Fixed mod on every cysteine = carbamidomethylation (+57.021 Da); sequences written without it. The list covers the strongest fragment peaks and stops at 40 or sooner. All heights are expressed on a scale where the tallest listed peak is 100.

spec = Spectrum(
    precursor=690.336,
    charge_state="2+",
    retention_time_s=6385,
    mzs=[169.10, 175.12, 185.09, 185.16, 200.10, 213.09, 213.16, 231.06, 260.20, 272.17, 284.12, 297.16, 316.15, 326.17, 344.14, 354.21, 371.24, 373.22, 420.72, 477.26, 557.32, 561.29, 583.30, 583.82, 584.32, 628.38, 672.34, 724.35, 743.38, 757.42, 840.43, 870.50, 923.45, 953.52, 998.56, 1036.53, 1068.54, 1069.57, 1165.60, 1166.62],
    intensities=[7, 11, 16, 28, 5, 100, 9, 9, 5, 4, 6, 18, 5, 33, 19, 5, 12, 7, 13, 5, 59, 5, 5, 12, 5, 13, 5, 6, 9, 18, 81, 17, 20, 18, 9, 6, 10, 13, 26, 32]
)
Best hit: DDLIAQYADDLK
Match confidence: 0.90
Alternative assignments: nothing close
Chemical formula: C60H94N14O23; Monoisotopic mass: 1378.6616 Da; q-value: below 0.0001; Protein: DUF2853 family protein (SPO3859, Q5LLR2); Residues: 5-16; Organism: Ruegeria pomeroyi; Neutral mass: 1378.657 Da
Matched peaks: y8 at 923.45 | b3 at 344.14 | b2 at 231.06 | y6 at 724.35 | y9 at 1036.53 | a3 at 316.15 | y2 at 260.20 | y5 at 561.29
Likely co-fragmented peptide: IVPDLPADWPVR [z=2] - y1 at 175.12 | b2 at 213.16 | y3 at 371.24 | y4 at 557.32 | y5 at 672.34 | y6 at 743.38 | y7 at 840.43 | y8 at 953.52 | y9 at 1068.54 | y10 at 1165.60

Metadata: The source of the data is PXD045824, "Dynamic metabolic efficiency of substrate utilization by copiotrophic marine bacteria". Species listed for the study: Alteromonas macleodii and Ruegeria pomeroyi DSS-3. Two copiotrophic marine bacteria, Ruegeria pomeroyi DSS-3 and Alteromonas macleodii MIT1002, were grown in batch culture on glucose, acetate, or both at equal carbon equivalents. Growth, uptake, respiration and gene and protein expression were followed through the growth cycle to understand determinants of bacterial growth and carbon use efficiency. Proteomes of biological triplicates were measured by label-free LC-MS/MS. The sample: strain: DSS-3; material: cells; medium: acetate. Enzyme: trypsin. These spectra were measured on Orbitrap Fusion.